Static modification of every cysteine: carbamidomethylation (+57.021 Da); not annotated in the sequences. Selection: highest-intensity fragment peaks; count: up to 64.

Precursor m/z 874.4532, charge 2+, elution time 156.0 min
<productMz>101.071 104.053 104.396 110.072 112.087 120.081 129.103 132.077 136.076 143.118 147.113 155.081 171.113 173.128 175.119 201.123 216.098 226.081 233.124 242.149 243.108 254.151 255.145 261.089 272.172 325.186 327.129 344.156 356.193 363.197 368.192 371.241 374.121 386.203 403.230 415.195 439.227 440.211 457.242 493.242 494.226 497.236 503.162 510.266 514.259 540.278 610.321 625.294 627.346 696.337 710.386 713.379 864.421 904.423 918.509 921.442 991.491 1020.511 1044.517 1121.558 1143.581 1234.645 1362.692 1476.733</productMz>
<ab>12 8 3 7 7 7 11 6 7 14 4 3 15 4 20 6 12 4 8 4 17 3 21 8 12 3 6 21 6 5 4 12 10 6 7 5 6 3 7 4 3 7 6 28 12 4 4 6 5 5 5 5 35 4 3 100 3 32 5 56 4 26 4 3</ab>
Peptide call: AVTNQLTVGPAADFSTR
Assignment confidence: 0.99
Modifications: none; Error: +1.0 ppm; Explained intensity: 74%; Protein: BON domain protein (L490_4341, A0ABR4RN56); Species: Bordetella bronchiseptica; Observed mass: 1746.892 Da; Order not fixed by the main ion series: A1-V2, P10-A11, S15-T16
Matched peaks: 101.071 is immonium Q, 112.087 is immonium R-NH3, 120.081 is immonium F, 143.118 is a(2), 155.081 is internal-GP, 171.113 is b(2), 173.128 is internal-VT-CO, 175.119 is y(1), 201.123 is internal-VT, 216.098 is internal-TN, 242.149 is internal-QL, 243.108 is internal-NQ, 254.151 is b(3)-H2O, 325.186 is internal-VGPA, 344.156 is internal-TNQ, 356.193 is internal-NQL, 363.197 is y(3), 368.192 is b(4)-H2O, 386.203 is b(4), 457.242 is internal-TNQL, 493.242 is y(4)-NH3, 497.236 is b(5)-NH3, 510.266 is y(4), 514.259 is b(5), 610.321 is b(6)-NH3, 625.294 is y(5), 627.346 is b(6), 696.337 is y(6), 710.386 is b(7)-H2O, 864.421 is y(8), 904.423 is y(9)-NH3, 921.442 is y(9), 1020.511 is y(10), 1121.558 is y(11), 1234.645 is y(12), 1362.692 is y(13), 1476.733 is y(14)

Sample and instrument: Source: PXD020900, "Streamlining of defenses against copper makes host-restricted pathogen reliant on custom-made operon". Taxon: Bordetella bronchiseptica. Recorded for this sample: material: cells; medium: Stainer-Scholte medium. Proteolysis was carried out with trypsin. The mass spectrometer was Q Exactive.